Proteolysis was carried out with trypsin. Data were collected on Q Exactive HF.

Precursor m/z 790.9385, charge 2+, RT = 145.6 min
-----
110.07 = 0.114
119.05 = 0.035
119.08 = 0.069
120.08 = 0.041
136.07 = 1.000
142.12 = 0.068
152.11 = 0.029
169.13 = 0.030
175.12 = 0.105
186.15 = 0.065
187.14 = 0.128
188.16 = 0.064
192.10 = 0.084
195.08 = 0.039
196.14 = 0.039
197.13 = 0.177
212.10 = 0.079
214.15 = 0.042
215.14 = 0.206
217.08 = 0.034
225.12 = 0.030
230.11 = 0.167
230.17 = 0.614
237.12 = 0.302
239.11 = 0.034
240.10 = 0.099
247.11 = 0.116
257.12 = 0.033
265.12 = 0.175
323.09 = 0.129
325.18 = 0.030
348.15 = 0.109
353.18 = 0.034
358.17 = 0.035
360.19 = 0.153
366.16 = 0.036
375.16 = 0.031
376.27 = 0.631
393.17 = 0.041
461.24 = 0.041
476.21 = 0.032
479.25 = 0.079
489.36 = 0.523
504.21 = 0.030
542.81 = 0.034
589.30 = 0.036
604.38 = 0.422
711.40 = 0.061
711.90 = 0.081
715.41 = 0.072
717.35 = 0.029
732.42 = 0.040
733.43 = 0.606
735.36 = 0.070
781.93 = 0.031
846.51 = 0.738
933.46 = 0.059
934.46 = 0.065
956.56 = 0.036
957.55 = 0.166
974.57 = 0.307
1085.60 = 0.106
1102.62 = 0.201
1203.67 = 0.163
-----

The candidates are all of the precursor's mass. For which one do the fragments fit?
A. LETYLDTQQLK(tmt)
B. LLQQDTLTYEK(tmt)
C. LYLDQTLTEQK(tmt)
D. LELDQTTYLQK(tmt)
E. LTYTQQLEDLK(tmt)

Choice E (LTYTQQLEDLK(tmt)). The b and y ions that match come to 4 for A, 1 for B, 1 for C, 1 for D and 11 for E.

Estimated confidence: 0.99
Fragment annotation: 376.27 is y_1; 489.36 is y_2; 604.38 is y_3; 733.43 is y_4; 846.51 is y_5; 974.57 is y_6; 1102.62 is y_7; 1203.67 is y_8; 215.14 is b_2; 479.25 is b_4; 735.36 is b_6; 715.41 is y_4-18; 956.56 is y_6-18; 957.55 is y_6-17; 1085.60 is y_7-17; 542.81 is y_7-18^2+; 197.13 is b_2-18; 360.19 is b_3-18; 461.24 is b_4-18; 717.35 is b_6-18; 187.14 is a_2; 781.93 is precursor-18^2+; 212.10 is int. TQ-18; 230.11 is int. TQ; 237.12 is int. TY-28; 247.11 is int. TY-18; 257.12 is int. QQ; 265.12 is int. TY; 348.15 is int. TYT-18; 358.17 is int. TQQ; 366.16 is int. TYT; 375.16 is int. YTQ-18; 393.17 is int. YTQ; 136.07 is immonium Y; 230.17 is cleaved tag